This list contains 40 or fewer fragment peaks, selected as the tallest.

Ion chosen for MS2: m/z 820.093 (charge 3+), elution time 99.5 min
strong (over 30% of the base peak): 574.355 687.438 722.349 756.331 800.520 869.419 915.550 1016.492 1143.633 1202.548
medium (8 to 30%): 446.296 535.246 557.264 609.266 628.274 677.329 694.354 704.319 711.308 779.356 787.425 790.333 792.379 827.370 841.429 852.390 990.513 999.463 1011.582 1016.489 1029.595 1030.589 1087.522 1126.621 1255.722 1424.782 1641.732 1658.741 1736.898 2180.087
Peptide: IFGQEFFFADLNNDLIQSVIK, very strong
Mods: none
Molecular formula: C116H172N26O33
Calculated mass: 2457.2580 Da
Matched intensity: 69%
Backbone bonds with an ion: 12 of 20
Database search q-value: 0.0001
Ions assigned:
446.296 → y4
574.355 → y5 +Q
687.438 → y6 +I
800.520 → y7 +L
915.550 → y8 +D
1029.595 → y9 +N
1143.633 → y10 +N
722.349 → b6
869.419 → b7 +F
1016.489 → b8 +F
1087.522 → b9 +A
1202.548 → b10 +D
1658.741 → b14
1011.582 → y9-H2O
1424.782 → y13-H2O
2180.087 → y19-H2O
557.264 → b5-H2O
852.390 → b7-NH3
999.463 → b8-NH3
694.354 → a6

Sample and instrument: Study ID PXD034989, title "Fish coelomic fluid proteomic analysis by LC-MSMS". For digestion, trypsin was used. MS used: timsTOF Pro.